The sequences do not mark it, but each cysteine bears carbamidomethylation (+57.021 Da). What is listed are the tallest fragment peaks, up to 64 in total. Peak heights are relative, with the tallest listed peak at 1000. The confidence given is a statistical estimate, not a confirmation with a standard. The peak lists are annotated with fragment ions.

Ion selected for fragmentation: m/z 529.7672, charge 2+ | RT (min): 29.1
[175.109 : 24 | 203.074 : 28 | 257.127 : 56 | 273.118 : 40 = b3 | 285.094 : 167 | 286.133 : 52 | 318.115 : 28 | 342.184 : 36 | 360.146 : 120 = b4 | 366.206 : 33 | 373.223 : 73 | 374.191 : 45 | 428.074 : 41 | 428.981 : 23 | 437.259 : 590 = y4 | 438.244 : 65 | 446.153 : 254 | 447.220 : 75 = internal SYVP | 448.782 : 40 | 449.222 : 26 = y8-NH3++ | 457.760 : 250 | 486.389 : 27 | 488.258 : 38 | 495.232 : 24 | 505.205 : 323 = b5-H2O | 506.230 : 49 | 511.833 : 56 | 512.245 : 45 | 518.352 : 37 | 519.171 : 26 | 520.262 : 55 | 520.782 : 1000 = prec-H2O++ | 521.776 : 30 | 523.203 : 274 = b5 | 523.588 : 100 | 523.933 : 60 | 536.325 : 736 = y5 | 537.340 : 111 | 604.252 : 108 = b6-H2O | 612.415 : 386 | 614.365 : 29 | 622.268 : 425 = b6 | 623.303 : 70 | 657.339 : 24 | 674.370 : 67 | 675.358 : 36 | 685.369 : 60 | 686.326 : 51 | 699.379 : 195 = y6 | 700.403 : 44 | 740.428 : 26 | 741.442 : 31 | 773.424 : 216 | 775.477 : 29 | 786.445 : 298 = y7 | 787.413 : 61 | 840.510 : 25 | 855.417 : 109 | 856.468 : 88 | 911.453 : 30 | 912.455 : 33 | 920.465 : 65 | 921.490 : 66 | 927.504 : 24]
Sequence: GSQSYVPLAH (0.40)

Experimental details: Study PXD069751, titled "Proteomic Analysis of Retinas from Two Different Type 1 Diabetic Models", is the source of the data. Sample: Mus musculus. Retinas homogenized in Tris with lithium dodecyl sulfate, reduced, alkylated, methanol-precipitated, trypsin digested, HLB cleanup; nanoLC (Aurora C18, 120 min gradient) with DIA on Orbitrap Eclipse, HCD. Conditions of this sample: material: retina. The sample was digested using trypsin. Instrument used: Orbitrap Eclipse. Fragmentation used: CID.